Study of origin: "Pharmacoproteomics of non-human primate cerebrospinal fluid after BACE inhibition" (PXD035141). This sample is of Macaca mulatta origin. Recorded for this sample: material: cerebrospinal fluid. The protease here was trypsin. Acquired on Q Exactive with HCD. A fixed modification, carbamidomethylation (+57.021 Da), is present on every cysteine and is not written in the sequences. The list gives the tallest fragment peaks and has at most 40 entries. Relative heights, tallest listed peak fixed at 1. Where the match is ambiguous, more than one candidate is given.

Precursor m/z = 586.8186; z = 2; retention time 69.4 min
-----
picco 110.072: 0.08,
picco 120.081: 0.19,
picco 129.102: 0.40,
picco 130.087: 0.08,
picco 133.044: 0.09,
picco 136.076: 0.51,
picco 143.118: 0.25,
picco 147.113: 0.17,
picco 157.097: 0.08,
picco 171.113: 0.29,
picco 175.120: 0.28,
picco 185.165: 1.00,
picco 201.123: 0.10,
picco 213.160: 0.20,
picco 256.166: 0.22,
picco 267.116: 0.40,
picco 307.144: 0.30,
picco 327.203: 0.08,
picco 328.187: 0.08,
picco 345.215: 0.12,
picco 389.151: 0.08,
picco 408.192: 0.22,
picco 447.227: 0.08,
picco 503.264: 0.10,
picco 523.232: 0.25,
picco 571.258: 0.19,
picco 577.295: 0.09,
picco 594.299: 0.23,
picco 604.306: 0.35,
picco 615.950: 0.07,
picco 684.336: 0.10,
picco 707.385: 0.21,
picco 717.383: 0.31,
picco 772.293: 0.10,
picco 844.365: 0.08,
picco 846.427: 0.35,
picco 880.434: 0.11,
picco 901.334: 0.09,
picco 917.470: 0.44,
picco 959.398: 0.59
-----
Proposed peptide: VGVAELTEAQR
Probability: 99%
Alternative assignments: none close
Modifications: none; Chemical formula: C49H85N15O18; Theoretical neutral mass: 1171.6197 Da; Mass error: +2.5 ppm; Explained intensity: 29%; Backbone bonds with an ion: 7 of 10; Source protein: Retinoic acid receptor responder protein 2 (RARRES2, H9H322); Residues: 17-27; Species: Macaca mulatta; Residues whose order the peaks leave open: V1-G2, E8-Q10
What each peak is: y1 +R (175.120) | y4 +EAQ (503.264) | y5 +T (604.306) | y6 +L (717.383) | y7 +E (846.427) | y8 +A (917.470) | b2 +VG (157.097) | b3 +V (256.166) | b4 +A (327.203) | a2 (129.102)